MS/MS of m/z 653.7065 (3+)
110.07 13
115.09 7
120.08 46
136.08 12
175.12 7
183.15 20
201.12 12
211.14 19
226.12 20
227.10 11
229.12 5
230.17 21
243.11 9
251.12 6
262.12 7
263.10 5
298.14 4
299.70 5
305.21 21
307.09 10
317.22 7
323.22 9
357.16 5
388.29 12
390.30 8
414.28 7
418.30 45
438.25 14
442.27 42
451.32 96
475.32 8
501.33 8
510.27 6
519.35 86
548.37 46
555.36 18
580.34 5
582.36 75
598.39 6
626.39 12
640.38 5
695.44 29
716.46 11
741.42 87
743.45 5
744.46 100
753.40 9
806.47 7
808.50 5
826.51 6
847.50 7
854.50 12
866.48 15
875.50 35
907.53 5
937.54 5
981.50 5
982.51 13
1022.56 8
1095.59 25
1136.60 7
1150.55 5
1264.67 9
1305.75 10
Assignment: (tmtpro)-LTPQMFNQLMK(tmtpro) (99%)
Elemental formula: C76[13C]14H149N17[15N]4O22S2 | Calculated monoisotopic mass: 1958.0979 Da | Bond coverage: 9 of 10 | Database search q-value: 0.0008 | Protein's organism: Mus musculus | Stretches of unproven order: P3-Q4
Identified fragments:
110.07 13 ?
115.09 7 ?
120.08 46 imm(F)
136.08 12 ?
175.12 7 ?
183.15 20 ?
201.12 12 ?
211.14 19 ?
226.12 20 int PQ
227.10 11 ?
229.12 5 ?
230.17 21 ?
243.11 9 int NQ
251.12 6 ?
262.12 7 int FN
263.10 5 ?
298.14 4 ?
299.70 5 ?
305.21 21 tag ion
307.09 10 ?
317.22 7 ?
323.22 9 ?
357.16 5 int PQM
388.29 12 ?
390.30 8 a1
414.28 7 ?
418.30 45 b1
438.25 14 ?
442.27 42 ?
451.32 96 y1
475.32 8 ?
501.33 8 b2-H2O
510.27 6 ?
519.35 86 b2
548.37 46 ?
555.36 18 ?
580.34 5 ?
582.36 75 y2
598.39 6 b3-H2O
626.39 12 ?
640.38 5 ?
695.44 29 y3
716.46 11 a4
741.42 87 ?
743.45 5 ?
744.46 100 b4
753.40 9 ?
806.47 7 y4-NH3
808.50 5 ?
826.51 6 ?
847.50 7 a5
854.50 12 ?
866.48 15 ?
875.50 35 b5
907.53 5 ?
937.54 5 y5
981.50 5 ?
982.51 13 ?
1022.56 8 b6
1095.59 25 ?
1136.60 7 b7
1150.55 5 ?
1264.67 9 b8
1305.75 10 ?

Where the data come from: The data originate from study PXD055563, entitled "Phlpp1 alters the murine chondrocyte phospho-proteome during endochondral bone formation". In terms of species, the sample is from Mus musculus. Experimental condition: material: chondrocytes; extract: total protein (unenriched); fraction: 12. Protein cleavage by trypsin. Which instrument? Orbitrap Fusion Lumos.